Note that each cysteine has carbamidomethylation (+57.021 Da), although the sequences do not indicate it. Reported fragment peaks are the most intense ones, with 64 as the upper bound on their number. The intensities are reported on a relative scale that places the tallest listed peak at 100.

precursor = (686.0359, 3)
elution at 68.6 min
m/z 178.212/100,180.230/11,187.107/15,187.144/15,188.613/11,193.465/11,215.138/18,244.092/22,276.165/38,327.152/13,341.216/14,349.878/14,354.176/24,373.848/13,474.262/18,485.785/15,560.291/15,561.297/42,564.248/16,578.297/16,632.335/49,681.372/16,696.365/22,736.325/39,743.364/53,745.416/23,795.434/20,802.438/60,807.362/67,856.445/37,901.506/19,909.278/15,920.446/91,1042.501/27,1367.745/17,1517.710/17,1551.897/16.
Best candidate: TLDDELVAQGIVGIAGIDTR
Est. probability: 0.90
Calculated monoisotopic mass: 2055.0848 Da | Precursor mass error: +0.5 ppm | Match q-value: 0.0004 | Protein's organism: Mycolicibacterium smegmatis | Observed mass: 2055.086 Da
Labelled peaks:
m/z 178.212/100 <unassigned>,180.230/11 <unassigned>,187.107/15 <unassigned>,187.144/15 <a2>,188.613/11 <unassigned>,193.465/11 <unassigned>,215.138/18 <b2>,244.092/22 <unassigned>,276.165/38 <y2>,327.152/13 <unassigned>,341.216/14 <int VGIA>,349.878/14 <unassigned>,354.176/24 <unassigned>,373.848/13 <unassigned>,474.262/18 <unassigned>,485.785/15 <unassigned>,560.291/15 <unassigned>,561.297/42 <y5>,564.248/16 <unassigned>,578.297/16 <unassigned>,632.335/49 <y6>,681.372/16 <unassigned>,696.365/22 <unassigned>,736.325/39 <unassigned>,743.364/53 <unassigned>,745.416/23 <y7>,795.434/20 <unassigned>,802.438/60 <y8>,807.362/67 <unassigned>,856.445/37 <unassigned>,901.506/19 <y9>,909.278/15 <unassigned>,920.446/91 <unassigned>,1042.501/27 <b10>,1367.745/17 <unassigned>,1517.710/17 <unassigned>,1551.897/16 <unassigned>.
Likely co-fragmented peptide: QTPQQIVDQVLAM(ox)DEGLR/3 at m/z 686.35, with y4 474.26, b6 696.37, y6 736.33, b7 795.43, y7 807.36, y8 920.45

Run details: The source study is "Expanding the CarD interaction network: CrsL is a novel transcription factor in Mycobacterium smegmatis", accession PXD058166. The sample was sourced from Mycolicibacterium smegmatis. Conditions of this sample: material: cells; genotype: CarD-FLAG; treatment: anhydrotetracycline induction; dose: 1 ng/mL anhydrotetracycline; time: exponential phase (6 h); medium: Middlebrook 7H9 with 0.2% glycerol and 0.05% Tween 80; extract: anti-FLAG immunoprecipitation eluate. Proteolysis was carried out with trypsin. Recorded with HCD fragmentation (instrument: Orbitrap Fusion Lumos).